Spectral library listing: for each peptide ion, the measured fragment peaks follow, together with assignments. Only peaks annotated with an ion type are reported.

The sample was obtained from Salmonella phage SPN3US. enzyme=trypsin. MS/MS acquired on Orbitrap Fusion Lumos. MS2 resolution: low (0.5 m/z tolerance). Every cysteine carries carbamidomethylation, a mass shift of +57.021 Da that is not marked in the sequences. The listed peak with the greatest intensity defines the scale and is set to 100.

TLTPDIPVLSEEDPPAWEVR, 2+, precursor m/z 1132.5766
picco 159.11: 3.49 = immonium W / picco 175.00: 8.31 = y1 / picco 187.12: 13.45 = a2 / picco 197.09: 11.72 = b2-H2O / picco 215.24: 18.87 = b2 / picco 274.16: 6.84 = y2 / picco 298.15: 14.18 = b3-H2O / picco 316.14: 10.90 = b3 / picco 395.21: 2.71 = b4-H2O / picco 403.18: 5.55 = y3 /
picco 510.28: 6.65 = b5-H2O / picco 511.19: 2.87 = b5-H2O isotope / picco 528.14: 3.85 = b5 / picco 589.25: 4.78 = y4 / picco 613.27: 3.78 = a6 / picco 623.25: 10.49 = b6-H2O / picco 624.26: 4.28 = b6-H2O isotope / picco 641.26: 4.70 = b6 / picco 757.25: 2.82 = y6 / picco 812.61: 6.09 = y14^2 /
picco 836.41: 3.64 = y7-H2O / picco 854.37: 100.00 = y7 / picco 855.36: 69.97 = y7 isotope / picco 869.13: 2.75 = y15^2 / picco 969.35: 4.43 = y8 / picco 970.39: 2.86 = y8 isotope
ID confidence: 0.99

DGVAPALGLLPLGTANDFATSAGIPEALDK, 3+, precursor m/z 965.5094
picco 120.13: 45.39 = immonium F / picco 147.15: 13.10 = y1 / picco 173.16: 12.74 = b2 / picco 244.10: 23.05 = a3 or y2-H2O / picco 262.08: 17.22 = y2 / picco 272.11: 36.62 = b3 / picco 343.20: 19.13 = b4 / picco 375.16: 15.00 = y3 / picco 446.22: 22.63 = y4 / picco 457.18: 11.68 = y9^2 /
picco 624.30: 18.98 = b7 / picco 672.29: 100.00 = y6 / picco 673.31: 45.07 = y6 isotope / picco 681.30: 12.01 = b8 / picco 794.36: 15.88 = b9 / picco 842.39: 32.93 = y8 / picco 843.36: 22.01 = y8 isotope / picco 907.45: 17.65 = b10 / picco 913.33: 15.25 = y9 / picco 1000.45: 16.02 = y10 /
picco 1001.45: 10.97 = y10 isotope / picco 1101.45: 11.92 = y11
ID confidence: 0.99

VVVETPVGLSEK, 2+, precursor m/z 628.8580
picco 129.12: 7.04 = y1-H2O / picco 147.15: 3.90 = y1 / picco 171.13: 100.00 = a2 / picco 199.16: 83.50 = b2 / picco 270.30: 2.61 = a3 / picco 298.24: 11.04 = b3 / picco 363.16: 11.96 = y3 / picco 365.13: 5.79 = y7^2 / picco 406.78: 8.58 = y8-H2O^2 / picco 415.66: 3.88 = y8^2 /
picco 427.23: 6.87 = b4 / picco 476.24: 2.96 = y4 / picco 510.19: 3.59 = b5-H2O / picco 520.82: 9.30 = y10-H2O^2 / picco 533.23: 17.49 = y5 / picco 632.27: 4.95 = y6 / picco 696.39: 3.07 = a7 / picco 729.36: 68.07 = y7 / picco 730.25: 5.52 = y7 isotope / picco 830.38: 37.18 = y8 /
picco 831.36: 5.05 = y8 isotope / picco 876.43: 4.48 = b9-H2O / picco 941.51: 12.22 = y9-H2O / picco 959.42: 41.16 = y9 / picco 960.42: 4.72 = y9 isotope / picco 1040.47: 4.62 = y10-H2O / picco 1058.54: 62.84 = y10 / picco 1059.56: 7.51 = y10 isotope / picco 1157.65: 3.47 = y11
ID confidence: 0.99